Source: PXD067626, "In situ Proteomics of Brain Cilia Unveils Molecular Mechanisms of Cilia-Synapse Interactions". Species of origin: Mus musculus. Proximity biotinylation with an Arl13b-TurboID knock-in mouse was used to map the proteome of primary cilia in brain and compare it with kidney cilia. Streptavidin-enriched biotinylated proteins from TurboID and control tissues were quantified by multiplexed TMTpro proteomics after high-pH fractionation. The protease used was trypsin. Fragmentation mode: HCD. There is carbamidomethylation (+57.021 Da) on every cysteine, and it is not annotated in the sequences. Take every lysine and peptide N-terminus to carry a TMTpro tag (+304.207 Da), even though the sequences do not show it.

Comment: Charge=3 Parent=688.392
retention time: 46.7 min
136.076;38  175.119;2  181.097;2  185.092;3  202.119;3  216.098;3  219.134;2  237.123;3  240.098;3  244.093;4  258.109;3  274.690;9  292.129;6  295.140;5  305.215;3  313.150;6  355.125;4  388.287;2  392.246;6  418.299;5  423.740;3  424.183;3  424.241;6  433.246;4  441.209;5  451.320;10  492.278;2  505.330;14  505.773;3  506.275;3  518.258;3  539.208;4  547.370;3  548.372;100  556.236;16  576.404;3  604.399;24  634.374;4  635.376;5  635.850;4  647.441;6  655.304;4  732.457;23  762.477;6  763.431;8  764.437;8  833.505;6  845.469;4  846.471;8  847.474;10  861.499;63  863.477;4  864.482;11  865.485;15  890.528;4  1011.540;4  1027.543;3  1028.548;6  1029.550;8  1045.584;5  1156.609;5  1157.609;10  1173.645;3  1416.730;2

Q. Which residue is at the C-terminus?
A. K, that is, lysine.

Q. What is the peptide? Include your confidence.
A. SLVQEPSQQDVPK
Confidence in the match: 0.99

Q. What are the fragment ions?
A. int(PS) 185.092; int(SQ) 216.098; int(QE-H2O) 240.098; int(QD) 244.093; int(QE) 258.109; y2²⁺ 274.690; int(PSQ-H2O) 295.140; cleaved tag 305.215; int(PSQ) 313.150; b1 392.246; int(PSQQ) 441.209; y1 451.320; b2 505.330; y2 548.372; int(PSQQD) 556.236; a3 576.404; b3 604.399; y3 647.441; int(PSQQDV) 655.304; b4 732.457; a5 833.505; b5 861.499; y5 890.528; b7 1045.584; b8-NH3 1156.609; b8 1173.645; b10 1416.730

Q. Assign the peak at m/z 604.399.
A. Identity of m/z 604.399: b3 - the first 3 residues (SLV), charge 1+.